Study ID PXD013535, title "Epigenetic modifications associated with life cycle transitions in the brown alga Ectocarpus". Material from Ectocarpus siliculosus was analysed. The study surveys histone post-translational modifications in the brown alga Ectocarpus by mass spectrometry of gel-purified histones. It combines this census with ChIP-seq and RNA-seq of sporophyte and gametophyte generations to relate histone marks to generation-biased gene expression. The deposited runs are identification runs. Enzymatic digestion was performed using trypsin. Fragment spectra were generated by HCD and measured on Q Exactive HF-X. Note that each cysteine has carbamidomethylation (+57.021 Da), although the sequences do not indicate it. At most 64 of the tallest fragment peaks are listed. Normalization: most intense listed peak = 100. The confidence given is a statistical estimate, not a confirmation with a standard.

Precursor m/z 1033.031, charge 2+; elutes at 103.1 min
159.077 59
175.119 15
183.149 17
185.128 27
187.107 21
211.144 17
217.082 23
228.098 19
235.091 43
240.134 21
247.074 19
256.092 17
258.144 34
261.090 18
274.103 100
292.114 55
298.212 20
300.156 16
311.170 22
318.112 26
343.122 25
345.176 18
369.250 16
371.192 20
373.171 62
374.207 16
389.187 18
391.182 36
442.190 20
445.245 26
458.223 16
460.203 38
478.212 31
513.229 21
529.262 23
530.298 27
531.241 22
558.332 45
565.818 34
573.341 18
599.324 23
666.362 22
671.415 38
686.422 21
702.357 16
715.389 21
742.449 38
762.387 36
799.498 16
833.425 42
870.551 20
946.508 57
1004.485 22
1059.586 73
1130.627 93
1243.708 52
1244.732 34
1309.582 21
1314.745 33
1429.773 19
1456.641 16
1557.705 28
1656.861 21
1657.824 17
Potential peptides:
- MEKPLYALLALADSASVGTD	0.99
Formula: C91H149N21O31S
Explained intensity: 71%
Bonds covered: 15 of 19
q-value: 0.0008
Species: Ectocarpus siliculosus
Neutral mass: 2064.047 Da
Assigned peaks:
ion	m/z
int. SA	159.077
int. PL-28	183.149
int. AL	185.128
int. SV	187.107
int. PL	211.144
y2-18	217.082
y2	235.091
int. EK-18	240.134
int. EK	258.144
b2	261.090
y3-18	274.103
y3	292.114
int. ALL	298.212
int. LAD	300.156
int. SASV	345.176
int. ALLA	369.250
int. ALAD	371.192
y4-18	373.171
int. PLY	374.207
b3	389.187
y4	391.182
int. PLYA	445.245
y5-18	460.203
y5	478.212
y6-18	531.241
int. PLYAL	558.332
b10^2	565.818
b5	599.324
int. PLYALL	671.415
b13^2	715.389
b6	762.387
b7	833.425
b8	946.508
b9	1059.586
b10	1130.627
b11	1243.708
b12	1314.745
b13	1429.773
b16-18	1656.861